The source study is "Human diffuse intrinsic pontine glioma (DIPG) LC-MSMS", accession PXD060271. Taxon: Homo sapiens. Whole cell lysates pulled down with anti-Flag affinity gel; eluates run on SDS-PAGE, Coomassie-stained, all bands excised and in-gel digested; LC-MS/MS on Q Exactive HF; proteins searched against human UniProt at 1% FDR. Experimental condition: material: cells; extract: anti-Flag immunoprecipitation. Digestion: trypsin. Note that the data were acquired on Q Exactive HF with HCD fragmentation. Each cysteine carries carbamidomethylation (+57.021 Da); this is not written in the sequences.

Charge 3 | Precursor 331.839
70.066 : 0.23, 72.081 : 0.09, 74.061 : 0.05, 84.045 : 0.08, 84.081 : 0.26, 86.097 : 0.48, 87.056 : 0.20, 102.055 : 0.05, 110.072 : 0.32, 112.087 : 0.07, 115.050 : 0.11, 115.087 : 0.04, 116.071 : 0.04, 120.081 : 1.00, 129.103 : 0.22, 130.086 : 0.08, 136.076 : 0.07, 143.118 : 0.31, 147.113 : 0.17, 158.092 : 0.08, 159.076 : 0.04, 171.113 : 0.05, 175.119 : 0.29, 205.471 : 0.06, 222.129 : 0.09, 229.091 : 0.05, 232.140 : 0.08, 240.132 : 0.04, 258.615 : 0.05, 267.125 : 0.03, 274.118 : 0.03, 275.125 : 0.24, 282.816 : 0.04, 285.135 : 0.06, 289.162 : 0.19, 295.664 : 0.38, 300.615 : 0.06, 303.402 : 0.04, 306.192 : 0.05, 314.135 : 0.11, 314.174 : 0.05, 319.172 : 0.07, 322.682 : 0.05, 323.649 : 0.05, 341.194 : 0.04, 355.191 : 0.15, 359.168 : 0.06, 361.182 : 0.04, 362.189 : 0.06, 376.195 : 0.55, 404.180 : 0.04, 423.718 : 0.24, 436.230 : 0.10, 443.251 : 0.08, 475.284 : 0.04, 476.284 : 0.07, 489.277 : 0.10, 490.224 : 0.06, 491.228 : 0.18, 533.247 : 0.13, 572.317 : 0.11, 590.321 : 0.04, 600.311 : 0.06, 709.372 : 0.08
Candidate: no confident match
Observed mass: 992.495 Da